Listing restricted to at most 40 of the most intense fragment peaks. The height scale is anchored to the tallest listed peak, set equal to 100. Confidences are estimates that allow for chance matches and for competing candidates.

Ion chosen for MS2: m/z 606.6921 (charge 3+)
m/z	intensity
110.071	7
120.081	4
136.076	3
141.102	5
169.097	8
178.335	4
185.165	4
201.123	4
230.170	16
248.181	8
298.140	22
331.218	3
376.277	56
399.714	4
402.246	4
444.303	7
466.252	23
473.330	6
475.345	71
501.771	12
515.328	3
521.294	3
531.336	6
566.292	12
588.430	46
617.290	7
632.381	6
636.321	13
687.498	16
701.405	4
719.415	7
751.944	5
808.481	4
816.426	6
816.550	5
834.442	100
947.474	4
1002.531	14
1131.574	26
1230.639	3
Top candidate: [+229.1629]-TISTSDPAEVLVK[+229.1629] - high, 99%
Elemental formula: C75[13C]8H142N16[15N]2O26 | Calculated monoisotopic mass: 1817.0552 Da | Precursor error: -0.4 ppm | Matched intensity: 76% | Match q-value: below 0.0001 | Protein's organism: Homo sapiens | Neutral mass: 1817.054 Da
Fragment assignments: PA-28 internal 141.10; PA internal 169.10; IS internal 201.12; whole tag 230.17; PAE internal 298.14; b1 331.22; y1 376.28; b2 444.30; y2 475.35; b3 531.34; y3 588.43; b4 632.38; y4 687.50; b5-18 701.41; b5 719.42; b6-18 816.43; b6 834.44; b8 1002.53; b9 1131.57; b10 1230.64

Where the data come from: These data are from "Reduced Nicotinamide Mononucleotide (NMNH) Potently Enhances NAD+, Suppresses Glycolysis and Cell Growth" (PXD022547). Material from Homo sapiens was analysed. Conditions of this sample: material: cultured cells. Proteolysis was carried out with trypsin. MS instrument: Orbitrap Fusion Lumos | fragmentation: HCD.